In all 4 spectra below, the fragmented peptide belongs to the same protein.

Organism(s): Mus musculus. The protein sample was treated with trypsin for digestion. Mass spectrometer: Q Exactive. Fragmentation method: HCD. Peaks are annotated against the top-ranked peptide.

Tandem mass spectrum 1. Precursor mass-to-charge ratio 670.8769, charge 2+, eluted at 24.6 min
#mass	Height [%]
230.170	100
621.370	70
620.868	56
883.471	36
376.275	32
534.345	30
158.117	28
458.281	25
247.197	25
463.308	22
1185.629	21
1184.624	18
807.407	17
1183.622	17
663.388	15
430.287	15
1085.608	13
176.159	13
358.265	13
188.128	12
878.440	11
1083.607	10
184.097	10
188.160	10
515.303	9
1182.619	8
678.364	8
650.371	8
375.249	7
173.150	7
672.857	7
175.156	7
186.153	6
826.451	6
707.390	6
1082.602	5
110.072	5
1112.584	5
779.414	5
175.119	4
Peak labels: [(376.275, "y1"), (463.308, "y2"), (534.345, "y3"), (663.388, "y4"), (826.451, "y5"), (883.471, "y6"), (458.281, "b1"), (515.303, "b2"), (678.364, "b3"), (807.407, "b4"), (878.440, "b5"), (358.265, "y1-H2O"), (430.287, "a1"), (650.371, "a3"), (779.414, "a4"), (230.170, "cleaved tag")]
Ranking:
1. (tmt)-K(succ)GYEASK(tmt) (90%)

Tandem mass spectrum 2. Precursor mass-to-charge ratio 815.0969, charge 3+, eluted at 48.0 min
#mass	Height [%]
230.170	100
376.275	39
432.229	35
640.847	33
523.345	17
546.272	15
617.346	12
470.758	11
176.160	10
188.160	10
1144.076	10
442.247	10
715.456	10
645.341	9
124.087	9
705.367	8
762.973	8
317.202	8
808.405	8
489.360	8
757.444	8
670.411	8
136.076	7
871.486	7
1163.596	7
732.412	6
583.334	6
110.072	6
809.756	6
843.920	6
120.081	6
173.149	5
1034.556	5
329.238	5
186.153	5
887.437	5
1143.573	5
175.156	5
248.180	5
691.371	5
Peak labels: [(376.275, "y1"), (523.345, "y2"), (670.411, "y3"), (757.444, "y4"), (871.486, "y5"), (1034.556, "y6"), (1163.596, "y7"), (317.202, "b1"), (432.229, "b2"), (546.272, "b3"), (645.341, "b4"), (808.405, "b5"), (583.334, "b6^2"), (640.847, "b7^2"), (705.367, "b8^2"), (843.920, "b10^2"), (887.437, "b11^2"), (617.346, "a4"), (120.081, "immonium F"), (136.076, "immonium Y"), (230.170, "cleaved tag")]
Ranking:
1. (tmt)-SDNVYK(tmt)DEYNSFFK(tmt) (99%)

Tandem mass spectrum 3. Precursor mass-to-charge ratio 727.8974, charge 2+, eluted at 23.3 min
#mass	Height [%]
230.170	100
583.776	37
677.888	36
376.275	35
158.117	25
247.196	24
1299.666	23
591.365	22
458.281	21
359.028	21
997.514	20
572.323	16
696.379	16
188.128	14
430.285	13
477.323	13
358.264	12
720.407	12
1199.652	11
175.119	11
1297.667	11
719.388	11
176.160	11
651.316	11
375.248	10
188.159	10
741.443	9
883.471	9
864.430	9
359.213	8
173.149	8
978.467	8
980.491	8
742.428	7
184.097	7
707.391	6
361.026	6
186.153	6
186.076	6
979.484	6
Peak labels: [(376.275, "y1"), (477.323, "y2"), (591.365, "y3"), (720.407, "y4"), (883.471, "y5"), (997.514, "y6"), (458.281, "b1"), (572.323, "b2"), (864.430, "b4"), (978.467, "b5"), (358.264, "y1-H2O"), (980.491, "y6-NH3"), (430.285, "a1"), (707.391, "a3"), (719.388, "precursor-NH3^2"), (230.170, "cleaved tag")]
Ranking:
1. (tmt)-K(succ)NYENTK(tmt) (90%)

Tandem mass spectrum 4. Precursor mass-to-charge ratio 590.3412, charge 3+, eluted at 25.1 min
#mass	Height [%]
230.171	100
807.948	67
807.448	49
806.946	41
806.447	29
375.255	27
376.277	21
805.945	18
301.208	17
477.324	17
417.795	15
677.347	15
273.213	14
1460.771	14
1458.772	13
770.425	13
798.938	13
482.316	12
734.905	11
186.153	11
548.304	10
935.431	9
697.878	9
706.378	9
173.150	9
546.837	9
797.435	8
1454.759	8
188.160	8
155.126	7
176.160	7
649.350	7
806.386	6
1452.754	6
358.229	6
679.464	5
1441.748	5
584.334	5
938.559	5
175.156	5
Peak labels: [(376.277, "y1"), (477.324, "y2"), (417.795, "y3^2"), (482.316, "y4^2"), (546.837, "y5^2"), (734.905, "y8^2"), (301.208, "b1"), (358.229, "b2"), (548.304, "b3"), (677.347, "b4"), (806.386, "b5"), (935.431, "b6"), (697.878, "y7-NH3^2"), (273.213, "a1"), (649.350, "a4"), (584.334, "precursor-H2O^3"), (230.171, "cleaved tag")]
Ranking:
1. (tmt)-AGW(kyn)EEEK(tmt)TK(tmt) (90%)

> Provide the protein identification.
Nebulin (Neb, A0A571BF58).